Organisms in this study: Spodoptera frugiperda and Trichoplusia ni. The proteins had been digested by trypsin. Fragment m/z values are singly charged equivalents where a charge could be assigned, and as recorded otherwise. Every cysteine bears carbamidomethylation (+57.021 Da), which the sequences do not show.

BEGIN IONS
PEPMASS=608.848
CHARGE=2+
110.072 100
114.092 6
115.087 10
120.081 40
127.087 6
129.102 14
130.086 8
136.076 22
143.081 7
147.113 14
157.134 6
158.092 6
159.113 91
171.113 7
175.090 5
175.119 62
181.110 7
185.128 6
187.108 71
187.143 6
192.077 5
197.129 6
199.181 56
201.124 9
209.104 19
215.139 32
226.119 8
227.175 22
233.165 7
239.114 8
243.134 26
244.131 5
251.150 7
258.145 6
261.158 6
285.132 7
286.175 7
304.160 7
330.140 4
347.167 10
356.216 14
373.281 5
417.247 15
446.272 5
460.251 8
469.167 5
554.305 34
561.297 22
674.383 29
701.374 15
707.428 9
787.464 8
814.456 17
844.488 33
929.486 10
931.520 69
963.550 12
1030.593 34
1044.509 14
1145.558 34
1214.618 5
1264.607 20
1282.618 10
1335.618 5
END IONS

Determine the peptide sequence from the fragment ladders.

A precursor at m/z 608.848 with charge 2+ means a neutral mass of 1215.681 Da.

The y series goes from the C-terminus, and its starting value is water plus a proton (19.018):
y1 175.119: +156.101 = R
y3 347.167: +172.048 = possibly D + G
y4 460.251: +113.084 = L/I
y5 561.297: +101.046 = T
y6 674.383: +113.086 = L/I
y7 787.464: +113.081 = L/I
y8 844.488: +57.024 = G
y9 931.520: +87.032 = S
y10 1030.593: +99.073 = V
Mass difference, last y ion to MH+: 186.10 = possibly W, or S + V

b series (read from the N-terminus; start 1.007, a proton):
b2 187.108: +186.101 = possibly S + V
b3 286.175: +99.067 = V

Sequence with mass gaps: <186.101>VSGLLTL<172.048>R. Read L as L or I.

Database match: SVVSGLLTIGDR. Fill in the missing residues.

186.101: SV, 186.100 by calculation
172.048: GD, 172.048 by calculation
The peptide's calculated mass is 1215.682 Da.

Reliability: 99%
Peak annotations: 159.113 a2 | 187.108 b2 | 931.520 y9 | 175.119 y1 | 1030.593 y10 | 844.488 y8 | 674.383 y6 | 561.297 y5 | 347.167 y3 | 460.251 y4 | 787.464 y7 | 226.119 internal-VSG-H2O | 286.175 b3 | 258.145 internal-SGL | 158.092 y1-NH3 | 244.131 internal-VSG | 330.140 y3-NH3